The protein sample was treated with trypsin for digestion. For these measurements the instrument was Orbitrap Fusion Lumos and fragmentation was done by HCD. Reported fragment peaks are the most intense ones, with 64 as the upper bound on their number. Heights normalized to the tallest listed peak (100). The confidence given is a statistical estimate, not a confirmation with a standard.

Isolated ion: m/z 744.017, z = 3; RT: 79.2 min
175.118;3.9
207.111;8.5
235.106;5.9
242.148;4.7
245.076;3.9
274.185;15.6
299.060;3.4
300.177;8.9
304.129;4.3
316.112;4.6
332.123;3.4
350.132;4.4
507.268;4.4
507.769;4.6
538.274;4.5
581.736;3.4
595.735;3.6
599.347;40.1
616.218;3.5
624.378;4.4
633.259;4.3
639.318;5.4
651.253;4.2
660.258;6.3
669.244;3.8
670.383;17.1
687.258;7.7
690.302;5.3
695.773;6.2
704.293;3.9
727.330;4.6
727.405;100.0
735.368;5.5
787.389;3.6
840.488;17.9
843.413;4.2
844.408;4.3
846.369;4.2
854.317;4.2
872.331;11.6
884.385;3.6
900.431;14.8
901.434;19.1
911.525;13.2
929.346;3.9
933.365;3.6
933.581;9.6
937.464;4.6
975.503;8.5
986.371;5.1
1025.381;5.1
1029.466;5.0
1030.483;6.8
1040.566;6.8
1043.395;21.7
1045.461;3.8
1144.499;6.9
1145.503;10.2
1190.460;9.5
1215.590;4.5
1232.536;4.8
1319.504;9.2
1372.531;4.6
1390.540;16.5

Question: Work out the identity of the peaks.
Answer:
| m/z | ion |
|---|---|
| 175.12 | y1 |
| 242.15 | internal ALG |
| 274.19 | y2 |
| 300.18 | y5++ |
| 316.11 | b3 |
| 599.35 | y5 |
| 616.22 | b7 |
| 669.24 | b8-H2O |
| 670.38 | y6 |
| 687.26 | b8 |
| 727.41 | y7 |
| 735.37 | y15-NH3++ |
| 840.49 | y8 |
| 854.32 | b10-H2O |
| 872.33 | b10 |
| 911.53 | y9 |
| 929.35 | b11 |
| 986.37 | b12 |
| 1025.38 | b13-H2O |
| 1040.57 | y10 |
| 1043.40 | b13 |
| 1190.46 | b14 |
| 1319.50 | b15 |
| 1372.53 | b16-H2O |
| 1390.54 | b16 |

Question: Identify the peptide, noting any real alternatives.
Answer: EGEAGGDAGQGGGFEALGAPLDVR, 0.99